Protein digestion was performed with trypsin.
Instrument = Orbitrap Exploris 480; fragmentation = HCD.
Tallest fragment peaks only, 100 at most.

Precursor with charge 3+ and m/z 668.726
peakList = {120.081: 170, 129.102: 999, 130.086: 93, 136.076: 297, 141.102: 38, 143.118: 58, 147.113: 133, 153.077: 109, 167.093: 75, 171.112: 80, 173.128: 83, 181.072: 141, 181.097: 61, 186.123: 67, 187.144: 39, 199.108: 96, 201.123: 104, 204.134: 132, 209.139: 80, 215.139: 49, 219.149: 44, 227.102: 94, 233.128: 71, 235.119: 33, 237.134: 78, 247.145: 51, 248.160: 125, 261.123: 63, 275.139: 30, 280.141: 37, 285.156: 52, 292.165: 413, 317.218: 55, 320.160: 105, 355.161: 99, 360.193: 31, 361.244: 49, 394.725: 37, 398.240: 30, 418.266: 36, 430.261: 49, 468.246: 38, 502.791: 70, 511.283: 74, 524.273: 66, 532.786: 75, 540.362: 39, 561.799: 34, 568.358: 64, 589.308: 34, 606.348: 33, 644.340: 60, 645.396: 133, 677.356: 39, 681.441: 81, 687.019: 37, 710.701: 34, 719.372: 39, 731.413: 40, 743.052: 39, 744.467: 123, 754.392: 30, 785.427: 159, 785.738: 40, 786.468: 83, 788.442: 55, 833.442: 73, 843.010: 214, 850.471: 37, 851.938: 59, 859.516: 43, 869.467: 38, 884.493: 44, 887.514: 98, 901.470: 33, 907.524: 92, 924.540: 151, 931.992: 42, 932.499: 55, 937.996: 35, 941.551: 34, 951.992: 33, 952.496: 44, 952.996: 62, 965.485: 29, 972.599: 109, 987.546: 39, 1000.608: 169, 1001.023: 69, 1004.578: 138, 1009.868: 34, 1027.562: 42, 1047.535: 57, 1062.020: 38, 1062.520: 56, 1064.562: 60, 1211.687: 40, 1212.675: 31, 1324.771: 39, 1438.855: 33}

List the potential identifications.
[Carbamidomethyl]-VYLAARGVLPYVGNLITK, 0.90

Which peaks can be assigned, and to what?
129.10 (a1); 130.09 (y1-NH3); 136.08 (immonium Y); 147.11 (y1); 187.14 (int IT-CO); 215.14 (int IT); 233.13 (int PY-CO); 248.16 (y2); 261.12 (int PY); 285.16 (int GNL); 292.17 (a2); 320.16 (b2); 360.19 (int PYV); 361.24 (y3); 394.73 (b7++); 398.24 (int GNLI); 502.79 (y9++); 644.34 (int PYVGNL); 645.40 (y6); 744.47 (y7); 786.47 (y15++); 788.44 (b7); 843.01 (y16++); 859.52 (a8); 887.51 (b8); 907.52 (y8); 924.54 (y17++); 987.55 (y9-NH3); 1004.58 (y9)

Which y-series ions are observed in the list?
y1, y2, y3, y6, y7, y8, y9, y15, y16 and y17.

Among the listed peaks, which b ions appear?
b2, b7 and b8.

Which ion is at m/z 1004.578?
The peak at m/z 1004.578 is y9: the last 9 residues (PYVGNLITK), charge 1+.

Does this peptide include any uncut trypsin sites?
Number missed: 1, directly after R6.